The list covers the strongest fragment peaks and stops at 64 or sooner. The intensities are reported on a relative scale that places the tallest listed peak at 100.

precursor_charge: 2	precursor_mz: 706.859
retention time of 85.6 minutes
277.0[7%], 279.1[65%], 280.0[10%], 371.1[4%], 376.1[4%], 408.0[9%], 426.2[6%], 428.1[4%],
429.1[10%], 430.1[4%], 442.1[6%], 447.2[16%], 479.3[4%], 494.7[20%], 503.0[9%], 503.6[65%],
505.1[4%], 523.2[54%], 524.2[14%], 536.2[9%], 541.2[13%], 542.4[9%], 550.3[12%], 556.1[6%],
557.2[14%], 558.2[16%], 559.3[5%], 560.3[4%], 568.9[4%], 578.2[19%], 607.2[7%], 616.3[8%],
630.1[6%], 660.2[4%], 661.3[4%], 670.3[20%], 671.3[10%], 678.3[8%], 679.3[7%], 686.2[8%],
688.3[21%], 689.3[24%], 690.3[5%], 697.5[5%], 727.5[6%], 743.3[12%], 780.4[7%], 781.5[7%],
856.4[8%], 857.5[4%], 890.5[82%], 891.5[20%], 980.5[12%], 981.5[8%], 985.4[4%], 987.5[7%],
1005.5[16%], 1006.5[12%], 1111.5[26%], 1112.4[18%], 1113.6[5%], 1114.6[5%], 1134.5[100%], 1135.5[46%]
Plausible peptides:
#1 KVAEELGYPFPY [confident]
PTMs: none
Precursor neutral mass: 1411.703 Da
Order taken from the database: K1-E4, P11-Y12
Matched peaks: 279.1 [y2] | 426.2 [y3] | 428.1 [b4] | 523.2 [y4] | 524.2 [y4 iso1] | 557.2 [b5] | 670.3 [b6] | 671.3 [b6 iso1] | 686.2 [y5] | 727.5 [b7] | 743.3 [y6] | 856.4 [y7] | 857.5 [y7 iso1] | 890.5 [b8] | 891.5 [b8 iso1] | 985.4 [y8] | 987.5 [b9] | 1134.5 [b10] | 1135.5 [b10 iso1]

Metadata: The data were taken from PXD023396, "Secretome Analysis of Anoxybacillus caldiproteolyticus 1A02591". The origin of the sample is Thermaerobacillus caldiproteolyticus. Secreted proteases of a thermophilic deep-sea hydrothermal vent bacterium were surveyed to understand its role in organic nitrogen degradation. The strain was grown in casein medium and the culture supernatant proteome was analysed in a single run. Culture supernatant after 12 h at 55°C in casein medium; proteins precipitated with TCA/acetone, denatured in guanidine-HCl, reduced, alkylated, trypsin digested, ZipTip C18 desalted; LC-MS/MS on LTQ Orbitrap Elite. The enzyme used for digestion was trypsin. Spectra from LTQ Orbitrap Elite, fragmentation method CID. Low-resolution MS/MS; allow 0.5 m/z on fragment masses.